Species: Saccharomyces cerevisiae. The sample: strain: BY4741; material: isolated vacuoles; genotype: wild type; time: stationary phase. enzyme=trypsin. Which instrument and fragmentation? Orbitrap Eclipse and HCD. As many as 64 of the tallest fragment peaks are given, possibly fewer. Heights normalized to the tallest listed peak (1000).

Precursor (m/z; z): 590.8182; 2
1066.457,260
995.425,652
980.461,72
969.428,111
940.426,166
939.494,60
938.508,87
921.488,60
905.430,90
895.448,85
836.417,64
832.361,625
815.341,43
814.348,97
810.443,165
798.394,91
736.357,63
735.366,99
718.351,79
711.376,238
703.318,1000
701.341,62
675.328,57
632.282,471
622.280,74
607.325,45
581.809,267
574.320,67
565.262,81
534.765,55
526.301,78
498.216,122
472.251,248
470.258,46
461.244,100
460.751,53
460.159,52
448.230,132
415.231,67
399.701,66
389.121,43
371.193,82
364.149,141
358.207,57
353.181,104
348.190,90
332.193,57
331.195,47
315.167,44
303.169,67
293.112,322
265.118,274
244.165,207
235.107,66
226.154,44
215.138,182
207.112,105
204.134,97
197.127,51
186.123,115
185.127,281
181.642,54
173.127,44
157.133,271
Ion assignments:
m/z 204.134: y2 +GK
m/z 332.193: y3 +Q
m/z 574.320: y5 +EI
m/z 711.376: y6 +H
m/z 810.443: y7 +V
m/z 938.508: y8 +Q
m/z 526.301: y9(2+) +L
m/z 371.193: b3 +ELQ
m/z 470.258: b4 +V
m/z 607.325: b5 +H
m/z 736.357: b6 +E
m/z 186.123: y2-H2O
m/z 315.167: y3-NH3
m/z 921.488: y8-NH3
m/z 460.751: y8-H2O(2+)
m/z 461.244: y8-NH3(2+)
m/z 353.181: b3-H2O
m/z 718.351: b6-H2O
m/z 215.138: a2
m/z 581.809: p-H2O(2+)
Sequences that fit: {"ELQVHEIQGK": "99%"}
PTMs: none | Elemental formula: C51H85N15O17 | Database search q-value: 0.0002 | Source protein: Protoplast secreted protein 2 (PST2, Q12335) | Location: 180-189 | Peptide ends: one end was not made by the enzyme